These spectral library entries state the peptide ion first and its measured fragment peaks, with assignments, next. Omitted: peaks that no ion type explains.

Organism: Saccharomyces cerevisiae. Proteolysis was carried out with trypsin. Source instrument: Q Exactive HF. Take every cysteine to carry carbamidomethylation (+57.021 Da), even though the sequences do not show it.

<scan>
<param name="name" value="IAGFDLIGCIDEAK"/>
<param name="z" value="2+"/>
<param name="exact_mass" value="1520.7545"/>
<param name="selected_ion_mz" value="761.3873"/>
<mzs>1133.55 1018.52 905.44 792.35 735.34 575.30 504.25 486.23 476.25 462.22 446.17 433.21 391.16 389.15 376.19 347.19 342.20 329.18 320.12 263.10 245.08 242.15 229.12 218.06 205.10 201.12 185.13 177.10 157.13 147.11 133.04 129.10 120.08</mzs>
<intensities>536 1612 3703 9999 887 1770 1256 599 762 4438 1716 901 2810 702 886 2397 641 3056 5292 2142 1575 5727 2136 3435 2311 2386 6674 3784 6205 2148 668 3376 8310</intensities>
<label>"y10" "y9" "y8" "y7" "y6" "y5" "b5" "b5-18" "a5" "y4" "GCID internal" "GFDL internal" "AGFD internal" "CID internal" "FDL internal" "y3" "DLI internal" "y3-18" "GFD internal" "FD internal" "DE internal" "b3" "DL internal" "GC internal" "GF internal" "y2-17" "b2" "GF-28 internal" "a2" "y1" "immonium C(cam)" "y1-18" "immonium F"</label>
</scan>
How sure: near certain